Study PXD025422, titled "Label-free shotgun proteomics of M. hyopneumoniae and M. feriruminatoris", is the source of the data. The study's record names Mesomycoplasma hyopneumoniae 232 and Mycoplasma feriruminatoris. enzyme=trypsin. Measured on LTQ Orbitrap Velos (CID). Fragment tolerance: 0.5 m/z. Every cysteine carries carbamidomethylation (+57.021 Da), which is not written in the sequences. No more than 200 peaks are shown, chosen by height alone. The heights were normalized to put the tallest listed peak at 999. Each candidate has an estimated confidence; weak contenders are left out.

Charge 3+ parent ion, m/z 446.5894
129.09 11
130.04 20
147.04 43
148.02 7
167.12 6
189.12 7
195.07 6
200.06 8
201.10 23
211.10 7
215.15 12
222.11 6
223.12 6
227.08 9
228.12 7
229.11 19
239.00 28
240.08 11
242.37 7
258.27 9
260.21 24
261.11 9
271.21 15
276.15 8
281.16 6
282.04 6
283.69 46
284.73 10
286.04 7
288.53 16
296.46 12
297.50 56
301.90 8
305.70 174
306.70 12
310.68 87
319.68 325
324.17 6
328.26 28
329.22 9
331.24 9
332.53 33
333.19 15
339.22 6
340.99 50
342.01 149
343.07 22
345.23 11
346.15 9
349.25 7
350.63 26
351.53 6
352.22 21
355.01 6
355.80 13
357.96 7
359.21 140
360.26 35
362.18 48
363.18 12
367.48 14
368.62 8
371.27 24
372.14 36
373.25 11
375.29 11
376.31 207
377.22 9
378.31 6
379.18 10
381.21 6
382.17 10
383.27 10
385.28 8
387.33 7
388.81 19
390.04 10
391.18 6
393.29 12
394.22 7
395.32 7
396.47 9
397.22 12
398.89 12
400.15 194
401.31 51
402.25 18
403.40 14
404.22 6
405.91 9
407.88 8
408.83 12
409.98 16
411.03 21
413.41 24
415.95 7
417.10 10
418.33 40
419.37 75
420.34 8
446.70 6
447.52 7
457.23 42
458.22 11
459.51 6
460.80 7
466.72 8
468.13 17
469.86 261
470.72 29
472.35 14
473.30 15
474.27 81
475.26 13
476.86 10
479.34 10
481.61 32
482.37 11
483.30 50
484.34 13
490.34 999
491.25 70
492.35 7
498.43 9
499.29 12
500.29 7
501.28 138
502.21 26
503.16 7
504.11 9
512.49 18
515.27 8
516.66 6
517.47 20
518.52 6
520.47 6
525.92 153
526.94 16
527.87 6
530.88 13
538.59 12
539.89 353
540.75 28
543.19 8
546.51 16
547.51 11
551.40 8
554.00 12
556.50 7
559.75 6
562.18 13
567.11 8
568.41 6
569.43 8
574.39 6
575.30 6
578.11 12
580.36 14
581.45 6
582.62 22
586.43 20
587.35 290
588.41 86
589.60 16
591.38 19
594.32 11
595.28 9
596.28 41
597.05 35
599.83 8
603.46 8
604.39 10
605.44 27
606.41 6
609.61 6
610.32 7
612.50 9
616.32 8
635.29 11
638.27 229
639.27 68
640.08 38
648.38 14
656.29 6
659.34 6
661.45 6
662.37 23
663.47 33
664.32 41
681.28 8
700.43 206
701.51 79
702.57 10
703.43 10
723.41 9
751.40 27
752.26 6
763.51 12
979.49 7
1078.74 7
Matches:
  RNETHIIDVLK | 0.99
Modifications: none; Molecular formula: C58H100N18O18; Calculated mass: 1336.7463 Da; Precursor mass error: +0.1 ppm; Bonds covered: 8 of 10; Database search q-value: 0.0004; Taxon: Mesomycoplasma hyopneumoniae; Residues whose order the peaks leave open: R1-E3
Labelled peaks: 147.04 is y1 | 260.21 is y2 | 359.21 is y3 | 474.27 is y4 | 587.35 is y5 | 700.43 is y6 | 419.37 is y7^2 | 469.86 is y8^2 | 400.15 is b3 | 501.28 is b4 | 638.27 is b5 | 319.68 is b5^2 | 751.40 is b6 | 376.31 is b6^2 | 490.34 is b8^2 | 539.89 is b9^2 | 596.28 is b10^2 | 130.04 is y1-NH3 | 457.23 is y4-NH3 | 483.30 is b4-H2O | 310.68 is b5-H2O^2 | 372.14 is a3 | 360.26 is y3 isotope | 401.31 is b3 isotope | 458.22 is y4-NH3 isotope | 475.26 is y4 isotope | 484.34 is b4-H2O isotope | 502.21 is b4 isotope | 588.41 is y5 isotope | 639.27 is b5 isotope | 701.51 is y6 isotope | 752.26 is b6 isotope